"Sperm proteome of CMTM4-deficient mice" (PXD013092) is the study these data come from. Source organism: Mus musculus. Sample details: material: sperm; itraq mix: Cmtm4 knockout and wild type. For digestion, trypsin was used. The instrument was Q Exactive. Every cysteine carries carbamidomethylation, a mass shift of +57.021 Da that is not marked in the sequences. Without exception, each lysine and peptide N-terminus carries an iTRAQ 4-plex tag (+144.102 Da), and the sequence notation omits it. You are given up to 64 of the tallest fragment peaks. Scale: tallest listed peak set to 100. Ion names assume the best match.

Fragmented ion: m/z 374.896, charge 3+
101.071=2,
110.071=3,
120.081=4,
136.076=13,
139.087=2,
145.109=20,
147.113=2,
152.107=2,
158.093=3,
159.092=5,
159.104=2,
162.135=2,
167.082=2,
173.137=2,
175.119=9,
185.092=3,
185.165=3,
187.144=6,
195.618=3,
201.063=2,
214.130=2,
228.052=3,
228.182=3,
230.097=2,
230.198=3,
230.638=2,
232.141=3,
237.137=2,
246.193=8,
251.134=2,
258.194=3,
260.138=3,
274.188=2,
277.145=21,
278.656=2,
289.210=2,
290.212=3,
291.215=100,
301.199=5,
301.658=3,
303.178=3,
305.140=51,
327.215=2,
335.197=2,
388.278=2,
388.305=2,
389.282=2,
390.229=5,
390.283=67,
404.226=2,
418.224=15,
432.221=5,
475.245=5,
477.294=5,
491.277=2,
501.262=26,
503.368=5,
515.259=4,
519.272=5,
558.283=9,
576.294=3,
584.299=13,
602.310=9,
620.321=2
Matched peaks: y1 = 291.215, y2 = 390.283, b1 = 305.140, b3-H2O = 501.262, a1 = 277.145, cleaved tag = 145.109, b2 = 418.224, b4-H2O = 602.310, b3 = 519.272, a2 = 390.229, y3 = 503.368, b4 = 620.321, a3 = 491.277, y1-NH3 = 274.188
Best hit: CLTTIVK
Posterior probability: 0.99
Mods: only the fixed ones | Calculated mass: 1121.6722 Da | Intensity explained: 66% | Cleavages seen: 6 of 6 | Species: Mus musculus | Observed mass: 1121.666 Da | Order not fixed by the main ion series: none